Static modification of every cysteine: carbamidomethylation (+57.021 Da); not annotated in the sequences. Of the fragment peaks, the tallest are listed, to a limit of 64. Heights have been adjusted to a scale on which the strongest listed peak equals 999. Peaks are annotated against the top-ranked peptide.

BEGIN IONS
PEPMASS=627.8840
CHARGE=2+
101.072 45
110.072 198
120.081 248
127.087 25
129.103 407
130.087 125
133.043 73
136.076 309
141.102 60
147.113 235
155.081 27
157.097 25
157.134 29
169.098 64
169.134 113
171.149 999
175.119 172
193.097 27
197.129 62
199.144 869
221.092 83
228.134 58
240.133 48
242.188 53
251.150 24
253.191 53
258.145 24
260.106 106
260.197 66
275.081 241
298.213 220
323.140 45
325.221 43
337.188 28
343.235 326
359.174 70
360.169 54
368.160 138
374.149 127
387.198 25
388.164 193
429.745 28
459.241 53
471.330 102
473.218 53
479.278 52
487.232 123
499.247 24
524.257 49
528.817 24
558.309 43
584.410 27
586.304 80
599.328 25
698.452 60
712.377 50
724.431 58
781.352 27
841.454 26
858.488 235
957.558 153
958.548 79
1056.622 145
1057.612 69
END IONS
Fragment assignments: 147.11 (y(1)); 343.24 (y(3)); 471.33 (y(4)); 584.41 (y(5)); 698.45 (y(6)); 858.49 (y(7)); 429.75 (y(7)^2+); 957.56 (y(8)); 479.28 (y(8)^2+); 1056.62 (y(9)); 528.82 (y(9)^2+); 199.14 (b(2)); 298.21 (b(3)); 129.10 (y(1)-H2O); 130.09 (y(1)-NH3); 325.22 (y(3)-H2O); 841.45 (y(7)-NH3); 171.15 (a(2)); 169.13 (int(PV-CO)); 197.13 (int(PV)); 228.13 (int(NL)); 242.19 (int(LK)); 260.11 (int(VC)); 275.08 (int(CN)); 359.17 (int(VVC)); 374.15 (int(VCN)); 388.16 (int(CNL)); 473.22 (int(VVCN)); 487.23 (int(VCNL)); 133.04 (imm(C(cam)))
Peptide call: VVVVCNLKPVK (confidence 0.99)
PTMs: only the fixed ones | Theoretical neutral mass: 1253.7530 Da | Precursor mass error: +0.4 ppm | Share of listed intensity explained: 69% | From protein: Multisynthetase complex auxiliary component p43 (NCU06307, Q7SAC3) | Protein's organism: Neurospora crassa | Precursor neutral mass: 1253.753 Da | Order not shown by the fragments: P9-V10

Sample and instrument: The sample was prepared from Neurospora crassa. Sample details: strain: FGSC 2489; genotype: wild type; medium: Vogel's salts, pre-grown on 2% sucrose; treatment: D-galacturonic acid + L-rhamnose; dose: 1 mM each; time: 2 minute. The enzyme used for digestion was trypsin. Analysis was carried out on Q Exactive.